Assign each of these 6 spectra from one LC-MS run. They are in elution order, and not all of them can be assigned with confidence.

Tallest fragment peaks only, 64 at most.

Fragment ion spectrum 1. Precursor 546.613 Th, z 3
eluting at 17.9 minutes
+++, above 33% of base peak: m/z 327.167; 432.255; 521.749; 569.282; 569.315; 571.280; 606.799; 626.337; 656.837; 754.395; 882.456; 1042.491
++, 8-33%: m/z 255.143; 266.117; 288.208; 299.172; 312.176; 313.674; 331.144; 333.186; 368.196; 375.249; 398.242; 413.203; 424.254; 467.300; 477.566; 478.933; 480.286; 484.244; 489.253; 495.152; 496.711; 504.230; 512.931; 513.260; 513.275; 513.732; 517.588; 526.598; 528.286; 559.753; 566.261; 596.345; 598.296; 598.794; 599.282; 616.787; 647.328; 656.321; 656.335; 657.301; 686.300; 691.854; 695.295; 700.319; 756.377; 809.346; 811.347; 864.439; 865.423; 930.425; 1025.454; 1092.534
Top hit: T(-18.01)ATAVAVC(+57.02)QQGHGSIR
Confidence in the match: 0.45
Competing matches: TAT(-18.01)AVAVC(+57.02)QQGHGSIR - 0.45
Fragment annotation (top candidate):
  606.80 y11++
  754.40 y7
  626.34 y6
  432.26 y4
  521.75 y9++
  571.28 y10++
  327.17 b4
  1042.49 y9
  569.32 y5
  882.46 y8
  656.34 y12++
  596.35 b7
  299.17 a4
  865.42 y8-NH3
  1025.45 y9-NH3
  864.44 y8-H2O
  691.85 y13++
  313.67 y6++
  756.38 b8
  647.33 y12-H2O++
  331.14 internal-AVC(+57.02)
  598.30 y11-NH3++
  288.21 y2

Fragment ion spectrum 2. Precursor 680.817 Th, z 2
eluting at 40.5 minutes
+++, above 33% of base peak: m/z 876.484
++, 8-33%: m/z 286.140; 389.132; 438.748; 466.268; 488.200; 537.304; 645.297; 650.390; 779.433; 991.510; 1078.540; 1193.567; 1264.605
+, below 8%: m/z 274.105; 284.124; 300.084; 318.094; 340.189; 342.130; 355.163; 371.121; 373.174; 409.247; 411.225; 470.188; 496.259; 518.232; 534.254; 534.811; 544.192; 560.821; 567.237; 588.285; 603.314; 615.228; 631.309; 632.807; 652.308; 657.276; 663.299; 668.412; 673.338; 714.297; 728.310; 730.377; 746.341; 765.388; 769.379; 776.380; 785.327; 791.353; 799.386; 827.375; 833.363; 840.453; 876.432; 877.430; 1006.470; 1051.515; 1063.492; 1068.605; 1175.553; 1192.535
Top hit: APEGETIEETER
Confidence in the match: 0.90
Fragment annotation:
  645.30 y11++
  877.43 y7
  1063.49 y9
  663.30 y5
  1192.54 y10
  776.38 y6
  355.16 b4
  827.38 b8
  1006.47 y8
  534.25 y4
  567.24 b6-H2O
  799.39 a8

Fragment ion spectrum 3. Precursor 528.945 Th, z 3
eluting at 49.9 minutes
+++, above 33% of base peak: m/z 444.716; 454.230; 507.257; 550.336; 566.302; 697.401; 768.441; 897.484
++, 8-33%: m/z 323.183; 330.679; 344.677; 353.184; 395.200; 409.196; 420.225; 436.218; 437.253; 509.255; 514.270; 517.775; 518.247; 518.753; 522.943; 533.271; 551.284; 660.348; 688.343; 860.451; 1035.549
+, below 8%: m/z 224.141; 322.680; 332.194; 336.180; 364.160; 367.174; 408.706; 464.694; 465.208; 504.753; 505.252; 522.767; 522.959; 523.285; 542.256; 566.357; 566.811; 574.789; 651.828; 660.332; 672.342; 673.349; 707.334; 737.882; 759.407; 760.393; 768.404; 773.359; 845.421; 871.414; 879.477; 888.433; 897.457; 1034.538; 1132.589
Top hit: QLET(-18.01)PHEAFLYVR
Confidence in the match: 0.50
Competing matches: QLE(-18.01)TPHEAFLYVR - 0.35
Fragment annotation (top candidate):
  768.44 y6
  697.40 y5
  897.48 y7
  454.23 b4
  444.72 b8++
  550.34 y4
  566.30 y9++
  533.27 b5-H2O
  344.68 b6++
  551.28 b5
  409.20 b7++
  437.25 y3
  688.34 b6
  420.23 y3-NH3
  436.22 b4-H2O
  522.94 p-H2O+++
  353.18 b3-H2O
  660.35 a6
  1035.55 y8 M+1
  517.78 y8++
  518.25 b9++
  1034.54 y8
  364.16 internal-PHE
  574.79 b10++
  224.14 b2-H2O
  672.34 y11++
  523.29 a5
  879.48 y7-H2O

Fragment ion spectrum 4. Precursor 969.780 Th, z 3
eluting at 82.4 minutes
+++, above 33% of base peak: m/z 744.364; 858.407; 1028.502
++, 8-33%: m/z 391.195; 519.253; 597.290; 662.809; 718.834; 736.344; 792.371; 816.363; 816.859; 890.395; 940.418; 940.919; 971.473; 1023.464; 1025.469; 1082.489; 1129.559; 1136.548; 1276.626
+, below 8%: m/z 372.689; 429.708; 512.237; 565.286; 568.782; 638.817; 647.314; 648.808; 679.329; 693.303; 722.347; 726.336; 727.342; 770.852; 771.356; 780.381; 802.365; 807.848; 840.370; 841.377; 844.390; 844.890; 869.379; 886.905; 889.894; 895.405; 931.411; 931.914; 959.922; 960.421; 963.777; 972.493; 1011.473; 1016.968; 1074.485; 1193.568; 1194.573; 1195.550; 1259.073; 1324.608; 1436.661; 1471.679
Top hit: unidentified

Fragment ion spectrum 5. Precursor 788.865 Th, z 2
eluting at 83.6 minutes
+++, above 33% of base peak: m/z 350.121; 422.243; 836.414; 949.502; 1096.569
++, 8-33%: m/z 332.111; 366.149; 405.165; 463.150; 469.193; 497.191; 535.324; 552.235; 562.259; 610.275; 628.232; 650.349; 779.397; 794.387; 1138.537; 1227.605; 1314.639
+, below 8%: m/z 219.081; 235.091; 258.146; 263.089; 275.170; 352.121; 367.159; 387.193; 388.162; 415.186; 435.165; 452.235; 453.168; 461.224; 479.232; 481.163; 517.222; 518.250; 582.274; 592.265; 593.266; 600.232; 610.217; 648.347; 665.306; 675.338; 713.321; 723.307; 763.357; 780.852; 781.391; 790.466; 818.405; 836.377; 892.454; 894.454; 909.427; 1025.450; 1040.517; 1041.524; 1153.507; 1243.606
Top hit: no reliable match

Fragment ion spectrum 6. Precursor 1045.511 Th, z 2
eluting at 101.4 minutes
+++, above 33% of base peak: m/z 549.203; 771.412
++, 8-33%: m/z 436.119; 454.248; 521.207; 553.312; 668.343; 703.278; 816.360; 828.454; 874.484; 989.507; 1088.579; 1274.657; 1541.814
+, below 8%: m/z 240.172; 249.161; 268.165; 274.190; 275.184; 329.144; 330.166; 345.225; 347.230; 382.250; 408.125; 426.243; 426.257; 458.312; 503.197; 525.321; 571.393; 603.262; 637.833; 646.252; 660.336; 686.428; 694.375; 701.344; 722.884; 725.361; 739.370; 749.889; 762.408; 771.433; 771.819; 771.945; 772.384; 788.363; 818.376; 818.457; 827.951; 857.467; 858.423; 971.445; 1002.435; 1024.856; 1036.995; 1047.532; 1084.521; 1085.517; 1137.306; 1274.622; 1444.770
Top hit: C(+39.99)EYIPGIWVDGMDILAVR
Confidence in the match: 0.70
Fragment annotation:
  771.41 y14++
  549.20 b4
  436.12 b3
  1274.66 y11
  989.51 y9
  521.21 a4
  874.48 y8
  668.34 internal-PGIWVD
  1088.58 y10
  1541.81 y14
  454.25 internal-PGIW
  816.36 b7
  553.31 internal-PGIWV
  828.45 y15++ M+1
  703.28 b6
  345.23 y3
  571.39 y5
  827.95 y15++
  458.31 y4
  762.41 y14-H2O++
  268.17 internal-IPG
  788.36 a7
  408.13 a3
  1002.44 b8
  686.43 y6
  637.83 y11++
  274.19 y2
  1444.77 y13
  1037.00 p-NH3++
  646.25 b5
  722.88 y13++
  694.38 y12++

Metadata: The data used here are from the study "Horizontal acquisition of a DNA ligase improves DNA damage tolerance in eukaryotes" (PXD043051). Sample from Adineta vaga. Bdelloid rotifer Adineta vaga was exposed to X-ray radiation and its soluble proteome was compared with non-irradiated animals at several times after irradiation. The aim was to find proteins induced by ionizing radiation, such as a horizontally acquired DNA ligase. The sample: material: whole animal soluble protein extract. Enzyme: trypsin. Instrument | timsTOF Pro.